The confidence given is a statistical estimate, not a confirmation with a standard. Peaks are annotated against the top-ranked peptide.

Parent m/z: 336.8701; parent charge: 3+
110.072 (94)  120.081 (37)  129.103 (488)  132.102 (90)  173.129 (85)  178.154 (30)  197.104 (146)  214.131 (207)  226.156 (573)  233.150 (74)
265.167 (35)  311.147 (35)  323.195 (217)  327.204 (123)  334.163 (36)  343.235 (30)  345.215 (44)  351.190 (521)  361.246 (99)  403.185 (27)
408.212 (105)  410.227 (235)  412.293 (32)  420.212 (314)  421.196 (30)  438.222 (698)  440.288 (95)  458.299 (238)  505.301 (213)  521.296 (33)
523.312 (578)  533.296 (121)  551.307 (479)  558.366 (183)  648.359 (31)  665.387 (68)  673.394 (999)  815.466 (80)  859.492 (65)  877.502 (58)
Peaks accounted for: [(132.10, "y(1)"), (233.15, "y(2)"), (361.25, "y(3)"), (458.30, "y(4)"), (214.13, "b(2)"), (351.19, "b(3)"), (438.22, "b(4)"), (551.31, "b(5)"), (648.36, "b(6)"), (877.50, "b(8)"), (343.24, "y(3)-H2O"), (440.29, "y(4)-H2O"), (197.10, "b(2)-NH3"), (334.16, "b(3)-NH3"), (420.21, "b(4)-H2O"), (421.20, "b(4)-NH3"), (533.30, "b(5)-H2O"), (859.49, "b(8)-H2O"), (323.20, "a(3)"), (410.23, "a(4)"), (523.31, "a(5)"), (226.16, "internal-PK"), (327.20, "internal-PKT"), (110.07, "immonium H")]
Best candidate: GRHSLPKTL
Certainty: 99%
Also possible: none
Chemical formula: C44H77N15O12 | Share of listed intensity explained: 67% | Backbone bonds with an ion: 7 of 8 | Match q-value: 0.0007 | Source protein: Transcription factor E2F7 (E2F7, Q96AV8) | Taxon: Homo sapiens

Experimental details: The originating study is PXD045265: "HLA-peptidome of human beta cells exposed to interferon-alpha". Sample origin: Homo sapiens. Recorded for this sample: strain: ECN90 beta-cell line; material: pancreatic beta cells; treatment: interferon-alpha; fraction: odd HPLC fractions pool. Protease: none. The peptides were measured on Q Exactive HF.